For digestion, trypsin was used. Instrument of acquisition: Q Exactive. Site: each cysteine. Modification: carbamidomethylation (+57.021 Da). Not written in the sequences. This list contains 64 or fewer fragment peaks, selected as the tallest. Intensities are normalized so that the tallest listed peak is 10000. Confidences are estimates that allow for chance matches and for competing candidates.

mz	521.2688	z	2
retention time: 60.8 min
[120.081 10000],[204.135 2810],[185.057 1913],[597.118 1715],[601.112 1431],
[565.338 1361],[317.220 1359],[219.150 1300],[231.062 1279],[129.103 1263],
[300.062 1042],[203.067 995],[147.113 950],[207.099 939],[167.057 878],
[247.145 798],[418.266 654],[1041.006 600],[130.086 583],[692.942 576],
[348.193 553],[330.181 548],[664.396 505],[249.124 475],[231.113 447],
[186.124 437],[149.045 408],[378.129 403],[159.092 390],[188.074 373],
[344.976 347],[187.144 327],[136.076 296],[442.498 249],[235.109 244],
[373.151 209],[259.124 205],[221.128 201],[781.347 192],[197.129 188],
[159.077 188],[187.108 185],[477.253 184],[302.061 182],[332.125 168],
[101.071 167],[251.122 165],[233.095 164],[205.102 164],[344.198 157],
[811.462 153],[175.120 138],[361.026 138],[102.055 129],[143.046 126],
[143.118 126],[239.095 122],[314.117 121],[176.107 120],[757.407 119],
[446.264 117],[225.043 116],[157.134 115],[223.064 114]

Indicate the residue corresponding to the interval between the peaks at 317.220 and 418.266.
The match is threonine (T): gap 101.046, residue mass 101.048.

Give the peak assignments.
| m/z | ion |
|---|---|
| 147.113 | y1 +K |
| 204.135 | y2 +G |
| 317.220 | y3 +I |
| 418.266 | y4 +T |
| 565.338 | y5 +F |
| 664.396 | y6 +V |
| 811.462 | y7 +F |
| 231.062 | b2 +DD |
| 378.129 | b3 +F |
| 129.103 | y1-H2O |
| 130.086 | y1-NH3 |
| 186.124 | y2-H2O |
| 187.108 | y2-NH3 |
| 203.067 | a2 |
| 219.150 | internal FV-CO |
| 221.128 | internal FT-CO |
| 231.113 | internal FT-H2O |
| 247.145 | internal FV |
| 249.124 | internal FT |
| 330.181 | internal VFT-H2O |
| 348.193 | internal VFT |
| 120.081 | imm F |

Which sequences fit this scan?
DDFVFTIGK
Match probability: 99%
Runners-up: none

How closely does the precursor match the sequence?
The error is +5.0 ppm relative to the theoretical m/z of 521.2662.

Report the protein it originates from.
Trigger factor (tig, A0AA87TGH7, Treponema medium), residues 193 to 201.

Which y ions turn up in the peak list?
y1, y2, y3, y4, y5, y6 and y7.

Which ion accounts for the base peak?
The identity of the m/z 120.081 peak is imm F: the immonium ion of phenylalanine.